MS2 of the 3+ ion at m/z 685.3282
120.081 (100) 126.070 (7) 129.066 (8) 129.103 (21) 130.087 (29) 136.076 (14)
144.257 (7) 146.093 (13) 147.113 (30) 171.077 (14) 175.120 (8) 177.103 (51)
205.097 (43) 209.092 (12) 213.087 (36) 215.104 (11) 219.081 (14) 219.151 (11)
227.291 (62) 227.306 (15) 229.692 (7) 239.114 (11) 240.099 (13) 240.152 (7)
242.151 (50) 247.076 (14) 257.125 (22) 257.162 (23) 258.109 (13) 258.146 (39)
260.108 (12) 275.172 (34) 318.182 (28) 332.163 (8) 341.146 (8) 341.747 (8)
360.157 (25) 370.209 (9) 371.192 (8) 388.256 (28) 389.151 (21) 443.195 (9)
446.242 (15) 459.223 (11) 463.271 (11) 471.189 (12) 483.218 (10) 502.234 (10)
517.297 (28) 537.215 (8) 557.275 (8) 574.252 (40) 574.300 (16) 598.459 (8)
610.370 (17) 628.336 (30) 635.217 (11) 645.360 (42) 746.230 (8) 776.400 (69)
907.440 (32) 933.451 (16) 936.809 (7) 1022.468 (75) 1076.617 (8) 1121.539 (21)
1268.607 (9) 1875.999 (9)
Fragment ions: 120.08 = Imm-F, 129.10 = y(1)-H2O, 130.09 = y(1)-NH3, 147.11 = y(1), 177.10 = a(2), 205.10 = b(2), 213.09 = int PD, 215.10 = int VN[+0.9840], 219.08 = int N[+0.9840]M-CO, 240.10 = int QE-H2O, 242.15 = int LQ, 247.08 = int N[+0.9840]M, 257.13 = int QQ, 257.16 = y(2)-H2O, 258.11 = int QE, 258.15 = y(2)-NH3, 260.11 = int MQ, 275.17 = y(2), 318.18 = b(3), 341.15 = int QPD, 360.16 = int PDF, 370.21 = int LQQ, 371.19 = int QEI, 388.26 = y(3), 389.15 = int MQE, 446.24 = b(4), 459.22 = int PDFV, 502.23 = int MQEI, 517.30 = y(4), 557.28 = b(5)-NH3, 574.25 = int PDFVN[+0.9840], 574.30 = b(5), 628.34 = y(5)-NH3, 645.36 = y(5), 776.40 = y(6), 907.44 = y(7), 933.45 = b(8), 1022.47 = y(8), 1121.54 = y(9), 1268.61 = y(10)
Top candidate: GFLQQPDFVN[+0.9840]MMQEIQK (confidence 99%)
Elemental formula: C91H140N22O28S2 | Error: -1.0 ppm | Intensity explained: 77% | Bond coverage: 14 of 16 | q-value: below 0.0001 | Precursor neutral mass: 2052.963 Da | Order not fixed by the main ion series: G1-F2, P6-D7

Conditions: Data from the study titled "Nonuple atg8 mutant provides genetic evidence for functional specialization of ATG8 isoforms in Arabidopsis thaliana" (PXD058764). The sample is from Arabidopsis thaliana. Experimental condition: strain: Col-0; material: seedlings, 7-day-old; extract: streptavidin pull-down of biotinylated proteins, on-bead trypsin digest. Digestion of the proteins employed trypsin. Instrument used: Orbitrap Exploris 480. Fragmentation used: HCD.